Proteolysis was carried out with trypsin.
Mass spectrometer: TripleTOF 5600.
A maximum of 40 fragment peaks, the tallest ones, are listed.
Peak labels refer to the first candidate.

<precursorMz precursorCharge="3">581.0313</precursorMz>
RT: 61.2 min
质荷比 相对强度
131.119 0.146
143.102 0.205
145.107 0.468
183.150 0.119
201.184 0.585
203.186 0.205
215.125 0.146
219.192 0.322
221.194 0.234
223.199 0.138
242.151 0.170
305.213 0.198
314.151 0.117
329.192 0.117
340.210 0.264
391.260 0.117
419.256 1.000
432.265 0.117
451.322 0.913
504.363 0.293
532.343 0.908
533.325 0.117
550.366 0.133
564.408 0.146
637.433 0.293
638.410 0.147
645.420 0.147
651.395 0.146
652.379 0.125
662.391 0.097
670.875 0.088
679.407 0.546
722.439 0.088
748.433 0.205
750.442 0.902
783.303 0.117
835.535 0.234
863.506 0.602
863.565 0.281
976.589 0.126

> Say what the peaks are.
{"451.322": "y1 +K[+304.2054]", "419.256": "b1 +[+304.2054]-N", "532.343": "b2 +I", "679.407": "b3 +F", "750.442": "b4 +A", "662.391": "b3-NH3", "391.260": "a1", "305.213": "tag ion"}

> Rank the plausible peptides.
[+304.2054]-NIFAILQSVK[+304.2054]
Probability correct: 0.99
Runners-up: n/a